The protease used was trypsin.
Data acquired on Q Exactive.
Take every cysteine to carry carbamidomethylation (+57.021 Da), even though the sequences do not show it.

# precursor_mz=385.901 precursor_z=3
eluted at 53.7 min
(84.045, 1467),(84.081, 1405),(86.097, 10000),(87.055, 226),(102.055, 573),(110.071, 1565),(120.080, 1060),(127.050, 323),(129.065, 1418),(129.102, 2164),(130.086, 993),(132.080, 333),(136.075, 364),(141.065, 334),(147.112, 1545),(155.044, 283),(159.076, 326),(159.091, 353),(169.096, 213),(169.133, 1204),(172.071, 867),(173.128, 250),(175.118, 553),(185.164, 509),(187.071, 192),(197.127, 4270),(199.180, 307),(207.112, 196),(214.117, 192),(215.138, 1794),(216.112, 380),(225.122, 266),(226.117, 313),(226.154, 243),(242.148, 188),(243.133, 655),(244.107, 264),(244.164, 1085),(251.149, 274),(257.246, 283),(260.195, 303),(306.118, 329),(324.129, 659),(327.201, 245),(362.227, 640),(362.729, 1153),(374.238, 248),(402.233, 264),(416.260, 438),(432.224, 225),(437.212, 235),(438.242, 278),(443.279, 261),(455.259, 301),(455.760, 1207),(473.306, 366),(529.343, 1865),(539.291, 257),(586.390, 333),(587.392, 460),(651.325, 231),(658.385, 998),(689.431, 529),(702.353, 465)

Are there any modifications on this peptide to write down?
None to report.

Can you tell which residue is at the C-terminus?
Lysine (K)

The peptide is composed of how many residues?
11 amino acid residues.

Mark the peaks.
84.081 -> imm. K-NH3 | 86.097 -> imm. L/I | 87.055 -> imm. N | 120.080 -> imm. F | 129.102 -> y1-H2O+ | 130.086 -> y1-NH3+ | 147.112 -> y1+ | 155.044 -> b2-NH3+ | 172.071 -> b2+ | 226.154 -> y2-H2O+ | 244.164 -> y2+ | 443.279 -> y8++ | 689.431 -> y6+

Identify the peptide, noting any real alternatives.
GNVPVFGIKPK (confidence 85%); ELNGRLNVLK (confidence 5%)
More than one sequence is compatible with the scan.

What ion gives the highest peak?
m/z 86.097 is due to imm. L/I, that is, the immonium ion of leucine or isoleucine.

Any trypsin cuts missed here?
No, none.

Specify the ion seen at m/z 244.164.
The ion y2+ accounts for m/z 244.164: the last 2 residues (PK), charge 1+.

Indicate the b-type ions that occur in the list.
b2.